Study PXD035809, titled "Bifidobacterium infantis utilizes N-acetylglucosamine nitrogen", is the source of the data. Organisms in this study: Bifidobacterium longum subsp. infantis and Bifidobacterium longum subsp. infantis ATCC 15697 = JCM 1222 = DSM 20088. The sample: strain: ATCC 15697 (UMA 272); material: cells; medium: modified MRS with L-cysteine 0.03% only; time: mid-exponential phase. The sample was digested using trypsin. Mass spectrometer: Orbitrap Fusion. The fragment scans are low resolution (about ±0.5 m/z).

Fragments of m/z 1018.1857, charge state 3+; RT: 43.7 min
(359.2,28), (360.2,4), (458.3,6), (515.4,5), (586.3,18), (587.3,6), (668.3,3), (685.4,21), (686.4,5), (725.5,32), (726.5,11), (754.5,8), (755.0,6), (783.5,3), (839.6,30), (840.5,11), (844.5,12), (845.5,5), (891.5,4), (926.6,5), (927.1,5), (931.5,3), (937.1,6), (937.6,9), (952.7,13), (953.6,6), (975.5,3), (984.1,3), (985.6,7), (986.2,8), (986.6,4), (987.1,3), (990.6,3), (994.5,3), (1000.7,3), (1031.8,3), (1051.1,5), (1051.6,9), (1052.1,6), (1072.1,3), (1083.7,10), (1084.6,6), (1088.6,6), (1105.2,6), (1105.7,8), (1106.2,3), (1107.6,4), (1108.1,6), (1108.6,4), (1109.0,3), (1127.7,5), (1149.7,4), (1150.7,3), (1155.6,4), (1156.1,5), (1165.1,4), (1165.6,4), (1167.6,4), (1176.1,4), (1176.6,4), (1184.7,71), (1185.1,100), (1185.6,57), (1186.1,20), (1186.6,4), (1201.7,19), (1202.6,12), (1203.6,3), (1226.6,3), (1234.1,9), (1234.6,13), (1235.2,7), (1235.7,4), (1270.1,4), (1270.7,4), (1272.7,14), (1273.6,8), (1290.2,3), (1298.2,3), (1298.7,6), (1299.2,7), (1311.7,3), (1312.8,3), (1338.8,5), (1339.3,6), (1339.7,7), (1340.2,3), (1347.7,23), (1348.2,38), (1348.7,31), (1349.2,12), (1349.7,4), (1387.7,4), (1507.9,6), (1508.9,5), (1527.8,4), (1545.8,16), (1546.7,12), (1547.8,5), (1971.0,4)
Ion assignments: 1184.7 b10-NH3+, 725.5 y7+, 839.6 y8+, 359.2 y3+, 1347.7 b25++, 1201.7 b10+, 1545.8 b14+, 1272.7 b11+, 952.7 y9+, 1546.7 b14+ M+1, 844.5 b7+, 1202.6 b10+ M+1, 726.5 y7+ M+1, 840.5 y8+ M+1, 1083.7 y10+, 1273.6 b11+ M+1, 754.5 y14++, 985.6 b18++, 1084.6 y10+ M+1, 1507.9 y14+, 458.3 y4+, 953.6 y9+ M+1, 1105.2 y21++, 1088.6 b9+, 926.6 y18++, 515.4 y5+, 1051.1 b19++, 845.5 b7+ M+1, 1508.9 y14+ M+1, 1338.8 b25-H2O++, 1387.7 b12+, 1527.8 b14-H2O+, 1107.6 b20++, 360.2 y3+ M+1, 1311.7 y12+, 1312.8 y12+ M+1
Call: ILPEEDM(+15.99)PFLADGTPVDIMLNPLGVPSR
Estimated confidence: high
Modifications: oxidation on M7
Monoisotopic mass: 3051.5297 Da
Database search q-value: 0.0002
Species: Bifidobacterium longum
Neutral mass: 3051.535 Da